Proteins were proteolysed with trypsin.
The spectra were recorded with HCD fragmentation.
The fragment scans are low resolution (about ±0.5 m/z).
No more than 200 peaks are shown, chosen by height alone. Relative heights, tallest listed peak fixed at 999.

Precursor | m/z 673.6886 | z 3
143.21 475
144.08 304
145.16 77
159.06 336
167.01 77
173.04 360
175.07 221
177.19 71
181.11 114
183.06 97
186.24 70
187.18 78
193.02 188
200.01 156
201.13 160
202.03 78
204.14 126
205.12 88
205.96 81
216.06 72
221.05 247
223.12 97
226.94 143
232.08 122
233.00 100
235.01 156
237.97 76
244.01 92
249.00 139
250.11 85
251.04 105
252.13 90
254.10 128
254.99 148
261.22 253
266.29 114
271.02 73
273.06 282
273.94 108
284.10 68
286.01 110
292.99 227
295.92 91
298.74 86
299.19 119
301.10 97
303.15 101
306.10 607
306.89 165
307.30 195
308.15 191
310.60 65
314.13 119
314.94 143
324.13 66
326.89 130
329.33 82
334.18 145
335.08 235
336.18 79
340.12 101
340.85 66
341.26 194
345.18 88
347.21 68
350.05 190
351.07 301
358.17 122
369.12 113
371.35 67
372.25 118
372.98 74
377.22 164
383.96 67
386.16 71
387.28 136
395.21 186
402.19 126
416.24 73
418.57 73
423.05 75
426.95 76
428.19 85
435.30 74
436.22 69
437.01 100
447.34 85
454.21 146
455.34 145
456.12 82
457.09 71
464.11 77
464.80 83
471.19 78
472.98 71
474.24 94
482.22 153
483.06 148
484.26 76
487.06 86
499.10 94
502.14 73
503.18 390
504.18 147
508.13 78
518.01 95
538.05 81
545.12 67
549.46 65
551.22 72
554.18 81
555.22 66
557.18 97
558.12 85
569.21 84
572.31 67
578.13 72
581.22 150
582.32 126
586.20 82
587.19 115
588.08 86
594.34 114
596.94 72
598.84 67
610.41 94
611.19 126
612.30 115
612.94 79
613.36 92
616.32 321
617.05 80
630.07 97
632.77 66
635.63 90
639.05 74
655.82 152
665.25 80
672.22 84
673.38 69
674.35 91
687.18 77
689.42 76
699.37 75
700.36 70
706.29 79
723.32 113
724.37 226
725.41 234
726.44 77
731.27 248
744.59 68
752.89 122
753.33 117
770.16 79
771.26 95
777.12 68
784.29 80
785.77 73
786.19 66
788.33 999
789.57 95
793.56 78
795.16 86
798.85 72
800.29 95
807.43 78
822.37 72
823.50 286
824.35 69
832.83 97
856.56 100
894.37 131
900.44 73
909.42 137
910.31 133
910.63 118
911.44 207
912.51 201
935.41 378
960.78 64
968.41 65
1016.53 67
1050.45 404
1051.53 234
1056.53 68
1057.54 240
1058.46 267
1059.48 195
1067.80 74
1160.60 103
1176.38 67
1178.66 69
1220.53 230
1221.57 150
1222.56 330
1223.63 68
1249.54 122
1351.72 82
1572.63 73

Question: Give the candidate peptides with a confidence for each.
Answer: GTNLLLSAAQDFGDITVQR, probability 0.99

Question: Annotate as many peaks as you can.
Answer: 175.07 -> y(1)+; 303.15 -> y(2)+; 402.19 -> y(3)+; 503.18 -> y(4)+; 616.32 -> y(5)+; 731.27 -> y(6)+; 788.33 -> y(7)+; 935.41 -> y(8)+; 1050.45 -> y(9)+; 1178.66 -> y(10)+; 1249.54 -> y(11)+; 159.06 -> b(2)+; 273.06 -> b(3)+; 386.16 -> b(4)+; 699.37 -> b(7)+; 369.12 -> b(4)-NH3+; 482.22 -> b(5)-NH3+; 594.34 -> b(6)-H2O+; 753.33 -> b(8)-NH3+; 358.17 -> a(4)+; 471.19 -> a(5)+; 504.18 -> y(4)+ isotope; 1051.53 -> y(9)+ isotope

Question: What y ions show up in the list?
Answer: y1, y2, y3, y4, y5, y6, y7, y8, y9, y10 and y11.

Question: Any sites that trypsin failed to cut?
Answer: Missed sites: 0.